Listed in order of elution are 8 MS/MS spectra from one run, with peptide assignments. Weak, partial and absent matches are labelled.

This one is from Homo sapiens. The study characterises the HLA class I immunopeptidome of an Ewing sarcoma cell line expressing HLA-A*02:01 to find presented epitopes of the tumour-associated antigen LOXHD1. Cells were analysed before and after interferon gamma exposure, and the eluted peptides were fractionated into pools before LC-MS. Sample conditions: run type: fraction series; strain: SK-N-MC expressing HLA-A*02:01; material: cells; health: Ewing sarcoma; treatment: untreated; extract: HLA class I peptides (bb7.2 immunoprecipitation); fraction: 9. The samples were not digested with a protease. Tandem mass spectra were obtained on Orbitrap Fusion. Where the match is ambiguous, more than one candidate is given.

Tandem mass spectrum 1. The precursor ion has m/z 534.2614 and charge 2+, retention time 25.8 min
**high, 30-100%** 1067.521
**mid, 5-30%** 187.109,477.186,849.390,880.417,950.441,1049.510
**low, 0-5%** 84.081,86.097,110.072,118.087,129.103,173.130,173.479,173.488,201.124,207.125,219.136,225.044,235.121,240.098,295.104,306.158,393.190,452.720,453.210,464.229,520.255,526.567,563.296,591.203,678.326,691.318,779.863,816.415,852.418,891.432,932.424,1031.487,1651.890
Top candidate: ASPHAVDGNTV, 0.99
Modified residues: none; Precursor mass error: +3.7 ppm; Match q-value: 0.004
Labelled peaks: 1067.52 (precursor+), 950.44 (b10+), 849.39 (b9+), 219.14 (y2+), 932.42 (b10-H2O+), 891.43 (y9-H2O+), 118.09 (y1+), 464.23 (b5+), 110.07 (Imm-H), 563.30 (b6+), 678.33 (b7+), 393.19 (b4+), 201.12 (y2-H2O+), 306.16 (int. PHA), 520.26 (int. PHAVD)

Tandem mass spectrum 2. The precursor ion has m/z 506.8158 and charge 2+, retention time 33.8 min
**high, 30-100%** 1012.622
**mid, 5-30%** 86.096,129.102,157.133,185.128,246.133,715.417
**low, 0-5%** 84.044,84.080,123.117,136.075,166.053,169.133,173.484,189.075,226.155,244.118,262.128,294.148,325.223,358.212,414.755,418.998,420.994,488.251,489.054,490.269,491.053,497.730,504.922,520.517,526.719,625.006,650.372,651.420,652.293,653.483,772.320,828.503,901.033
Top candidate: AILPKPVKM(+15.99), 0.90
Modified residues: oxidation on M9; Precursor mass error: +1.9 ppm; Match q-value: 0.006
Labelled peaks: 1012.62 (precursor+), 715.42 (y6+), 86.10 (Imm-L/I), 185.13 (b2+), 157.13 (a2+), 490.27 (y4+), 84.08 (Imm-K-NH3), 325.22 (int. KPV), 651.42 (y6-CH4SO+), 358.21 (y6++), 414.76 (y7++), 828.50 (y7+), 294.15 (y2+), 166.05 (y1+)

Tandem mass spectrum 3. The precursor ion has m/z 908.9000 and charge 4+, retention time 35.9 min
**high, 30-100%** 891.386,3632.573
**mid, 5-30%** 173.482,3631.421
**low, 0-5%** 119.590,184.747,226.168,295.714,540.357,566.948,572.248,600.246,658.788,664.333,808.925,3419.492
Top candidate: none found

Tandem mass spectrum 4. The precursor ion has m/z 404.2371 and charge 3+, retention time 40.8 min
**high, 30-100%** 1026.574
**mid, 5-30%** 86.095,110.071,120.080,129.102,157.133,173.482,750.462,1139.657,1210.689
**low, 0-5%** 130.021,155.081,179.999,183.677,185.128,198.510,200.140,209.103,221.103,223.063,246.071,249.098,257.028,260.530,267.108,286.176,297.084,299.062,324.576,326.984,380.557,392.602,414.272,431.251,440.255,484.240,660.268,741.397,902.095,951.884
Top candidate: ALFEHAKKPGL, 0.95
Modified residues: none; Precursor mass error: +2.0 ppm; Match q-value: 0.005
Labelled peaks: 1026.57 (y9+), 1210.69 (precursor+), 1139.66 (y10+), 157.13 (a2+), 750.46 (y7+), 86.10 (Imm-L/I), 120.08 (Imm-F), 110.07 (Imm-H), 185.13 (b2+), 286.18 (y3+), 440.26 (y8++), 431.25 (y8-H2O++), 209.10 (int. HA), 249.10 (int. EH-H2O), 267.11 (int. EH), 155.08 (int. PG), 380.56 (y10+++), 414.27 (y4+), 200.14 (int. AK)

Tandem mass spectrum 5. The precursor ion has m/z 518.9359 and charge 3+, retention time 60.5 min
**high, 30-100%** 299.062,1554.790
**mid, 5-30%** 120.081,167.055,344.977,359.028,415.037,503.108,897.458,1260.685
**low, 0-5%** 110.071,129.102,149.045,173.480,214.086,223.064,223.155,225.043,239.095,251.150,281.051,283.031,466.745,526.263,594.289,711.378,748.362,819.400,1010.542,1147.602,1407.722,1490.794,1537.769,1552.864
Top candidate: FM(+15.99)LHIWGKYTRS, 0.90
Modified residues: oxidation on M2; Precursor mass error: +2.9 ppm; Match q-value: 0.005
Labelled peaks: 1554.79 (precursor+), 897.46 (y7+), 1260.69 (y10+), 120.08 (Imm-F), 711.38 (y6+), 1010.54 (y8+), 526.26 (y4+), 1147.60 (y9+), 1407.72 (y11+), 110.07 (Imm-H)

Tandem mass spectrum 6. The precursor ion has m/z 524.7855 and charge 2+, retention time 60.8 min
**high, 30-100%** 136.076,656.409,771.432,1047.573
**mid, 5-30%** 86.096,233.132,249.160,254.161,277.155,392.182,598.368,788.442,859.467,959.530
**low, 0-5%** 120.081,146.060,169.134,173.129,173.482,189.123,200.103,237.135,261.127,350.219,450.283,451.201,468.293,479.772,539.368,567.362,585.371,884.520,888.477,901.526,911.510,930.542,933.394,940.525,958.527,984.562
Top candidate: unknown

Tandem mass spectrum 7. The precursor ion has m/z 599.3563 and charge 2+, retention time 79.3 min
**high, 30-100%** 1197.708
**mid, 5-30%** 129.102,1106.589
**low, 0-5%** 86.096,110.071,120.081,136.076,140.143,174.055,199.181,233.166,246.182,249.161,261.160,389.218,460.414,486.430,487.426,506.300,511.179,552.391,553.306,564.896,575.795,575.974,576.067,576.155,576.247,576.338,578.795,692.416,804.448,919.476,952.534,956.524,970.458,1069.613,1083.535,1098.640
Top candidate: unassigned

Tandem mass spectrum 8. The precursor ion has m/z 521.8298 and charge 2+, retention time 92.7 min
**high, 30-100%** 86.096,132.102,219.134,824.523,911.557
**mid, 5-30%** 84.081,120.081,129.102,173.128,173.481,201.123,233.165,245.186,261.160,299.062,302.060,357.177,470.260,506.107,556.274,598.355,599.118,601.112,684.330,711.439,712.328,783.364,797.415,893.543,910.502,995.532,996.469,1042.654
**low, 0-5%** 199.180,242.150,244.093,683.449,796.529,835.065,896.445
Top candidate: DQILKLLSL, 0.70 / KVSPSVLLSI, 0.30
More than one peptide fits the precursor and some of the fragments.
Labelled peaks for the first candidate: 824.52 (b7+), 86.10 (Imm-L/I), 219.13 (y2+), 911.56 (b8+), 132.10 (y1+), 711.44 (b6+), 1042.65 (precursor+), 598.36 (b5+), 201.12 (y2-H2O+), 357.18 (b3+), 84.08 (Imm-K-NH3), 470.26 (b4+), 893.54 (b8-H2O+), 796.53 (a7+), 244.09 (b2+), 683.45 (a6+), 242.15 (int. QI)